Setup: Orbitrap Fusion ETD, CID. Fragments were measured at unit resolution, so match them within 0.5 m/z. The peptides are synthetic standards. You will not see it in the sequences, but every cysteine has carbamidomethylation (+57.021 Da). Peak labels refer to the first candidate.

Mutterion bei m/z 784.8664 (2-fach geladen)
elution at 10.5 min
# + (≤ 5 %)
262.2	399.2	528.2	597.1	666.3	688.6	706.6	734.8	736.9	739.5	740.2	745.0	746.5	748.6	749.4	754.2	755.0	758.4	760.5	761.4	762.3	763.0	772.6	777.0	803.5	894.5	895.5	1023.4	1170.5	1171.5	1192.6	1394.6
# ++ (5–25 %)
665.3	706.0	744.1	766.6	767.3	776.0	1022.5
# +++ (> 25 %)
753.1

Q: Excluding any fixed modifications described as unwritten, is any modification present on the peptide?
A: Yes, it carries oxidation on M4.

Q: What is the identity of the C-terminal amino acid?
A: Arginine, i.e. R.

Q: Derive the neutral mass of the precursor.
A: A neutral mass of 1567.718 Da follows from (m/z − 1.00728) × 2.

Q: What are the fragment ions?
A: 262.2 is y2 +SR, 399.2 is y3 +H, 528.2 is y4 +E, 665.3 is y5 +H, 766.6 is y6 +T, 894.5 is y7 +Q, 1022.5 is y8 +Q, 1192.6 is y10 +GL, 597.1 is y10^2, 706.0 is y12^2 +AM(ox), 803.5 is b8, 1170.5 is b11 +THE, 1394.6 is b13 +HS, 776.0 is parent-H2O^2, 666.3 is y5 M+1, 895.5 is y7 M+1, 1171.5 is b11 M+1

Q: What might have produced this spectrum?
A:
  ASAM(ox)GLQQTHEHSR (confidence 99%)

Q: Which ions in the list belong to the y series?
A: y2, y3, y4, y5, y6, y7, y8, y10 and y12.

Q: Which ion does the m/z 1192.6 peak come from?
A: m/z 1192.6 is y10: the last 10 residues (GLQQTHEHSR), charge 1+.

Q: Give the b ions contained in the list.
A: b8, b11 and b13.